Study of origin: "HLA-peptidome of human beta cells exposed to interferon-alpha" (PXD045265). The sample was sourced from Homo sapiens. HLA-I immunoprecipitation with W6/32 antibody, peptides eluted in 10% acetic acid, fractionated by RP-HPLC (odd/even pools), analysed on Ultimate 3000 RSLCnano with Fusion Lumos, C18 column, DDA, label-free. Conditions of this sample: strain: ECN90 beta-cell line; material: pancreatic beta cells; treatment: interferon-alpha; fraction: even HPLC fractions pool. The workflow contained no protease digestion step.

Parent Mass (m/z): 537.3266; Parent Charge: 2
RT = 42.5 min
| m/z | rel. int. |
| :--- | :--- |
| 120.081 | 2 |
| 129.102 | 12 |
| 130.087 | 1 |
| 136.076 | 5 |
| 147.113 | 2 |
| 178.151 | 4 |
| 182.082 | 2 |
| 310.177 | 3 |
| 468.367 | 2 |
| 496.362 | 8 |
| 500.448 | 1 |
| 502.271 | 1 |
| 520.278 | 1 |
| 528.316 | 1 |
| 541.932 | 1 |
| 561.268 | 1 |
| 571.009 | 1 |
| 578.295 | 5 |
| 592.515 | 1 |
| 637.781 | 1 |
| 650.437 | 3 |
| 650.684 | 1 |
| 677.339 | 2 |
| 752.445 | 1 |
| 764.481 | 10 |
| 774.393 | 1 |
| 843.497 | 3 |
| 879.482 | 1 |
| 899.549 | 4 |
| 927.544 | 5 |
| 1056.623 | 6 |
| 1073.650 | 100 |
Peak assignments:
m/z 129.102: y(1)-H2O
m/z 130.087: y(1)-NH3
m/z 136.076: immonium Y
m/z 147.113: y(1)
m/z 310.177: y(2)
m/z 468.367: a(4)
m/z 496.362: b(4)
m/z 561.268: y(5)-NH3
m/z 578.295: y(5)
m/z 650.437: b(6)
m/z 764.481: b(7)
m/z 899.549: a(8)
m/z 927.544: b(8)
m/z 1073.650: p
Proposed peptide: RLLIPGNYK
Posterior probability: 0.99
PTMs: none
Elemental formula: C50H84N14O12
Calculated monoisotopic mass: 1072.6393 Da
Precursor error: -0.6 ppm
Backbone bonds with an ion: 4 of 8
Source protein: Carboxypeptidase E (CPE, P16870)